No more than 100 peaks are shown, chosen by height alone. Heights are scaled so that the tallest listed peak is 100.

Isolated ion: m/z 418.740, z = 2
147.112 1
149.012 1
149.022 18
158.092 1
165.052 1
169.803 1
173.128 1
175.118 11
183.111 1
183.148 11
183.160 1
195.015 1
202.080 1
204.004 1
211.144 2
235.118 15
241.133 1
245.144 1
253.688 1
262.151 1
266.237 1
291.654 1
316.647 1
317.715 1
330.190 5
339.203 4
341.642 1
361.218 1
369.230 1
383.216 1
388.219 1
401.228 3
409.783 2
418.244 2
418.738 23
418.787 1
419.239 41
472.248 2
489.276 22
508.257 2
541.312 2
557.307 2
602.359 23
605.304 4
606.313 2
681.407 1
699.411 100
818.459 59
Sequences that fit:
- HPIQVSR (prob. 0.99)
PTMs: none | Molecular formula: C36H61N13O10 | Bond coverage: 6 of 6 | Precursor neutral mass: 835.465 Da
Annotation: 175.118: y1 +R, 262.151: y2 +S, 361.218: y3 +V, 489.276: y4 +Q, 245.144: y4++, 602.359: y5 +I, 699.411: y6 +P, 235.118: b2 +HP, 158.092: y1-NH3, 472.248: y4-NH3, 681.407: y6-H2O, 330.190: b3-H2O, 418.738: parent++, 183.148: internal PI-CO, 211.144: internal PI, 339.203: internal PIQ

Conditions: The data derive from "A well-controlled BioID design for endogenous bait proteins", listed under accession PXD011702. The sample analysed here came from Homo sapiens. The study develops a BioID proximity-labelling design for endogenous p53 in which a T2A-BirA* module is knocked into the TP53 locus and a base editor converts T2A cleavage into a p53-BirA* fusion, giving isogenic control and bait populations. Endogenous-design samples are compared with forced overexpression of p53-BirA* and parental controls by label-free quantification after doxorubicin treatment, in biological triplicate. Protein cleavage by trypsin. Instrument for these spectra: Q Exactive. These are deconvoluted peaks, so an ion of higher charge, the precursor included, can appear at its 1+ m/z.